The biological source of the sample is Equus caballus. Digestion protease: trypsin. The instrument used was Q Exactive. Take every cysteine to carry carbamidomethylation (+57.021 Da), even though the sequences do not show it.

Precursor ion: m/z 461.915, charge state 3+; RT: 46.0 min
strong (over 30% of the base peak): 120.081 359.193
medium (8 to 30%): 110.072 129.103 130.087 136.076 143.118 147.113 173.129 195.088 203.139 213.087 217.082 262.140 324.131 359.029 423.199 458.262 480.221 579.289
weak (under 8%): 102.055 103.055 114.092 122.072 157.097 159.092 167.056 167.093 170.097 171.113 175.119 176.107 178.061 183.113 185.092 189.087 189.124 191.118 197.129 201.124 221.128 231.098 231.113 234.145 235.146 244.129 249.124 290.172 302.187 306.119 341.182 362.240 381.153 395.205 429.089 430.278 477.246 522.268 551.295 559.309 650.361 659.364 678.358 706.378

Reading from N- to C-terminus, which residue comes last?
Lysine, written K.

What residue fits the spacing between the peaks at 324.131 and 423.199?
The difference is 99.068, which corresponds to valine (V), residue mass 99.068.

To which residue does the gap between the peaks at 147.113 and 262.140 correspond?
Gap: 115.027 | Match: aspartate (D) | Residue mass: 115.027

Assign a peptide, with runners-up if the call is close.
GHEVVGVFTVPDK (almost certain)

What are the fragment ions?
y1 (147.113), y2 (262.140), y3 (359.193), y4 (458.262), y5 (559.309), y6 (706.378), b2 (195.088), b3 (324.131), b4 (423.199), b5 (522.268), b6 (579.289), b7 (678.358), y1-H2O (129.103), y1-NH3 (130.087), y2-H2O (244.129), y3-H2O (341.182), b3-H2O (306.119), a2 (167.093), a4 (395.205), a6 (551.295), a7 (650.361), VG internal (157.097), TV-CO internal (173.129), TV-H2O internal (183.113), PD-CO internal (185.092), VP internal (197.129), TV internal (201.124), PD internal (213.087), FT-CO internal (221.128), FT-H2O internal (231.113), FT internal (249.124), E immonium (102.055), H immonium (110.072), F immonium (120.081)

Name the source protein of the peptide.
10-formyltetrahydrofolate dehydrogenase (ALDH1L1, H9H007), residues 23 to 35.

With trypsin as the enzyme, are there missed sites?
No.

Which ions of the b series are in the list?
b2, b3, b4, b5, b6 and b7.

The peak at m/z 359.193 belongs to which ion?
You are looking at y3 at m/z 359.193, which corresponds to the last 3 residues (PDK), charge 1+.